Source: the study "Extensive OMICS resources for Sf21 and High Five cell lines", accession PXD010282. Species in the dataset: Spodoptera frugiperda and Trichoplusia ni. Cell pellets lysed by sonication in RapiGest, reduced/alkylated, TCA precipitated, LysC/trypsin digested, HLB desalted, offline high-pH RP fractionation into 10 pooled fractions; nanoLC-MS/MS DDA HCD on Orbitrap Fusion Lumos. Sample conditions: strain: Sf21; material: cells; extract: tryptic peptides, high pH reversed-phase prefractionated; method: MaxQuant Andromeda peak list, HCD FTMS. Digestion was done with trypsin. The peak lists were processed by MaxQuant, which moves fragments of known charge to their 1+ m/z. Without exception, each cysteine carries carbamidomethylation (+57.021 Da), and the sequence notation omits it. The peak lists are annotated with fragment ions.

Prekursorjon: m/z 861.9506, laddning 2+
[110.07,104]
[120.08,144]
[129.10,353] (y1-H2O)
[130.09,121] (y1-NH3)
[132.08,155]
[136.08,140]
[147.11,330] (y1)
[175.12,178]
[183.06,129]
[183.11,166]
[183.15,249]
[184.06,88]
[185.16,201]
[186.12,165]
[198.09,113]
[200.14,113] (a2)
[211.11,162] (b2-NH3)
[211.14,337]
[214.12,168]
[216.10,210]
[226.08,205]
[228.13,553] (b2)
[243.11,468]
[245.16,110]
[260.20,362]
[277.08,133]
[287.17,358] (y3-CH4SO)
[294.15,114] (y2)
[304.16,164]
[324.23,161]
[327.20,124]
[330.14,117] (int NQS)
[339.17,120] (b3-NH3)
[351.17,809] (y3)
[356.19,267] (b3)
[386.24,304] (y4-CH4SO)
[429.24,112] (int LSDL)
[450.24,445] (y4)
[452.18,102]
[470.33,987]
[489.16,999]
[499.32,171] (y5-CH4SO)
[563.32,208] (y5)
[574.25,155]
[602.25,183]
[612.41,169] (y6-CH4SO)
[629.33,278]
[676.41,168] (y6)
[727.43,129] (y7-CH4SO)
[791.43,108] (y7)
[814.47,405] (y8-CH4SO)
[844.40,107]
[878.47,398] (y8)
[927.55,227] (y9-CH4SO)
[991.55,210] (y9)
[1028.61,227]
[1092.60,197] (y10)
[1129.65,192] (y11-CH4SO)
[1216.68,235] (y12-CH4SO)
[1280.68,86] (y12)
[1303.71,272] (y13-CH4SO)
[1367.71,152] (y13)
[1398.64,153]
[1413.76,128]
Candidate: INQSSTTLSDLLVGM(ox)K
Estimated confidence: very high, 99%
Elemental formula: C72H127N19O27S; Monoisotopic mass: 1721.8870 Da; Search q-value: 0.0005; Neutral mass: 1721.887 Da